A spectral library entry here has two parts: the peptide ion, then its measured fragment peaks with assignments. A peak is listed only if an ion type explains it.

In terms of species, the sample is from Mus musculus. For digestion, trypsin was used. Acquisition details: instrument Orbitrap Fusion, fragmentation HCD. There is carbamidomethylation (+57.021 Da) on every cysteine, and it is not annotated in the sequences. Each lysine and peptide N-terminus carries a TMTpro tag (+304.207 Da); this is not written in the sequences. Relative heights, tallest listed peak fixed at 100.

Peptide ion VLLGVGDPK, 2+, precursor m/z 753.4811
305.216 -> I=21 cleaved tag
376.290 -> I=13 a1
404.285 -> I=38 b1
451.322 -> I=36 y1
517.369 -> I=25 b2
548.375 -> I=100 y2
630.454 -> I=14 b3
687.476 -> I=10 b4
720.423 -> I=7 y4
786.543 -> I=8 b5
876.513 -> I=12 y6
958.592 -> I=28 b7
Confidence in the match: 99%

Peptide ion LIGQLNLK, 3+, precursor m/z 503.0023
101.071 -> I=8 imm(Q)
186.087 -> I=13 internal GQ
200.139 -> I=9 internal LN-28
228.134 -> I=10 internal LN
305.215 -> I=20 cleaved tag
390.305 -> I=18 a1
418.299 -> I=100 b1
451.321 -> I=85 y1
531.384 -> I=61 b2
564.405 -> I=30 y2
588.405 -> I=38 b3
661.422 -> I=22 y3-17
678.448 -> I=21 y3
688.468 -> I=20 a4
716.464 -> I=85 b4
774.507 -> I=5 y4-17
791.533 -> I=4 y4
829.552 -> I=8 b5
943.588 -> I=8 b6
Confidence in the match: 99%

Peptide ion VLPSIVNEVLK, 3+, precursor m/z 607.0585
201.124 -> I=4 internal SI
214.119 -> I=13 internal VN
216.097 -> I=4 internal NE-28
226.082 -> I=11 internal NE-18
244.093 -> I=21 internal NE
305.216 -> I=7 cleaved tag
343.162 -> I=13 internal VNE
376.288 -> I=5 a1
404.284 -> I=39 b1
451.322 -> I=71 y1
517.369 -> I=76 b2
564.406 -> I=100 y2
663.475 -> I=27 y3
673.458 -> I=5 a4
683.444 -> I=52 b4-18
701.454 -> I=71 b4
774.508 -> I=3 y4-18
786.544 -> I=12 a5
792.520 -> I=6 y4
796.527 -> I=13 b5-18
814.539 -> I=67 b5
906.562 -> I=7 y5
913.609 -> I=20 b6
1027.650 -> I=3 b7
Confidence in the match: 99%

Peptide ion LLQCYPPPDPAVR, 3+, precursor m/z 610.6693
101.071 -> I=9 imm(Q)
136.076 -> I=59 imm(Y)
175.119 -> I=13 y1
305.215 -> I=14 cleaved tag
310.141 -> I=6 internal PPD
376.209 -> I=26 y7^2
390.305 -> I=9 a1
418.300 -> I=43 b1
442.278 -> I=100 y4
531.384 -> I=42 b2
654.357 -> I=15 y6
659.443 -> I=32 b3
751.410 -> I=22 y7
791.477 -> I=10 a4
819.473 -> I=19 b4
848.462 -> I=50 y8
Confidence in the match: 99%

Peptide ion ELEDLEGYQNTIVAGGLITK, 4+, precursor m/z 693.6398
102.055 -> I=10 imm(E)
136.076 -> I=32 imm(Y)
215.139 -> I=9 internal TI
292.130 -> I=8 internal YQ
305.215 -> I=10 cleaved tag
434.260 -> I=16 b1
451.322 -> I=69 y1
547.345 -> I=12 b2
552.371 -> I=100 y2
665.455 -> I=23 y3
676.385 -> I=17 b3
791.413 -> I=73 b4
892.583 -> I=9 y6
904.498 -> I=26 b5
1033.542 -> I=27 b6
1090.562 -> I=24 b7
1253.621 -> I=10 b8
1254.622 -> I=12 b8 iso1
Confidence in the match: 99%